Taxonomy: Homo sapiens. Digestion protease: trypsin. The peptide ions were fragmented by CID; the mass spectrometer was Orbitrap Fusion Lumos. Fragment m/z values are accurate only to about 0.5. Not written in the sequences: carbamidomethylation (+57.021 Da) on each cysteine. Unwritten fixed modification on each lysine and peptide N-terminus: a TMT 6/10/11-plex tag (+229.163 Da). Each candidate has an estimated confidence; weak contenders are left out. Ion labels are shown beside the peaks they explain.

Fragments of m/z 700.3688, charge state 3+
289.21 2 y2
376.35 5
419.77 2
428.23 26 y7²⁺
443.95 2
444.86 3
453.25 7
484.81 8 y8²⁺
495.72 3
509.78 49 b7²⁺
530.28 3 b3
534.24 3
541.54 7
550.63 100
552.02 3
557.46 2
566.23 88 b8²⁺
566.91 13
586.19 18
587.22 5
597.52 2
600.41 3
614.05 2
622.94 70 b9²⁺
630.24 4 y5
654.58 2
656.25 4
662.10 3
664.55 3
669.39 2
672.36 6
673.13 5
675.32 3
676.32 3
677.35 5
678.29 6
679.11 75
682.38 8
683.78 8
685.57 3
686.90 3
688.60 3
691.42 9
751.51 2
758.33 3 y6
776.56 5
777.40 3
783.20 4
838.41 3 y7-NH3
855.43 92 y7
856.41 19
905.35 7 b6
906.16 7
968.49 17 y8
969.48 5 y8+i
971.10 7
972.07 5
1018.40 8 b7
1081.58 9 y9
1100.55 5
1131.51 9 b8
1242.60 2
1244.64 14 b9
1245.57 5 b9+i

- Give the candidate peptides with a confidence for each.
  DANSCQIIIPQNQVNR
Assignment confidence: 99%

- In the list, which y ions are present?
  y2, y5, y6, y7, y8 and y9.